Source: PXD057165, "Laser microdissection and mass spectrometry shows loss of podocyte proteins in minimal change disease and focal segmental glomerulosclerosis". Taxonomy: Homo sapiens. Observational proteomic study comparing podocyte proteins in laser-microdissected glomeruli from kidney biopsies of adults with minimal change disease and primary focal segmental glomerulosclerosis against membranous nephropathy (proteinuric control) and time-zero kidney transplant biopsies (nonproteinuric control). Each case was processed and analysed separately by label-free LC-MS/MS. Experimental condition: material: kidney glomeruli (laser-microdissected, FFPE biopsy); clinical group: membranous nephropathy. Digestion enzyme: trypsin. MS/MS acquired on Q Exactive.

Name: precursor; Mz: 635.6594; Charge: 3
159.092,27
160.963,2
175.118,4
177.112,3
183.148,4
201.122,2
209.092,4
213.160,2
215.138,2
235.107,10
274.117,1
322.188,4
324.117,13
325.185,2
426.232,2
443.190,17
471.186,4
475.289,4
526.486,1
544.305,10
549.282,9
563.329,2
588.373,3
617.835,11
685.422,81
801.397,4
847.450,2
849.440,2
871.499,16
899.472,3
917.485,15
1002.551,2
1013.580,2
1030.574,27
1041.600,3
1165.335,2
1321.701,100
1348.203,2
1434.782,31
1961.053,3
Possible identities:
1. [-17.0265]-QPDFISFGLVGGRPEFR: 99%
PTMs: cyclisation to pyroglutamate on the N-terminus | Elemental formula: C89H129N23O24 | Error: -0.9 ppm | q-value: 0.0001 | Organism: Homo sapiens | Residues whose order the peaks leave open: Q1-P2, V10-E15
Annotation:
- 175.118: y1
- 201.122: int IS
- 209.092: b2
- 213.160: int LV
- 235.107: int SF
- 322.188: y2
- 324.117: b3
- 443.190: a4
- 471.186: b4
- 544.305: y10++
- 617.835: y11++
- 801.397: y7-NH3
- 899.472: y8-H2O
- 917.485: y8
- 1030.574: y9
- 1321.701: y12
- 1434.782: y13